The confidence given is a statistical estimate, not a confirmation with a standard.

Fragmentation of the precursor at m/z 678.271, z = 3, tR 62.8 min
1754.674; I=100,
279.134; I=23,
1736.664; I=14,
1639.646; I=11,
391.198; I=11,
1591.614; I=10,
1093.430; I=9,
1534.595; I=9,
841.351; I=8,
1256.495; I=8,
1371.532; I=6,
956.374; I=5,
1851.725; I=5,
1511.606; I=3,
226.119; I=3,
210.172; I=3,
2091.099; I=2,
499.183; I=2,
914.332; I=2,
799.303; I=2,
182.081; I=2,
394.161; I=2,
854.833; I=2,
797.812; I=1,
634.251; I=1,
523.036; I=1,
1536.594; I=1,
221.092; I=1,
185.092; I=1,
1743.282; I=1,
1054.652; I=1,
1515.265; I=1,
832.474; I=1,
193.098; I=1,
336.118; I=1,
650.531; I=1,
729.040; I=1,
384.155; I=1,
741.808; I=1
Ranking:
  YGYDYHDYRGGYEDPY - 99%
Modifications: none
Formula: C94H113N21O31
Cleavages seen: 8 of 15
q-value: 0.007
Taxon: Homo sapiens
Precursor neutral mass: 2031.791 Da
Fragment matches: 182.081 = y1 | 193.098 = a2 | 221.092 = b2 | 279.134 = y2 | 336.118 = internal GYD | 384.155 = b3 | 394.161 = y3 | 499.183 = b4 | 799.303 = b6 | 914.332 = b7 | 1639.646 = b13 | 1736.664 = b14-H2O | 1754.674 = b14 | 1851.725 = b15

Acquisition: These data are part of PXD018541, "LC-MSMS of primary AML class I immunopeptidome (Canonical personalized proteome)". Organism: Homo sapiens. There was no protease digestion in this experiment. The data come from Q Exactive HF.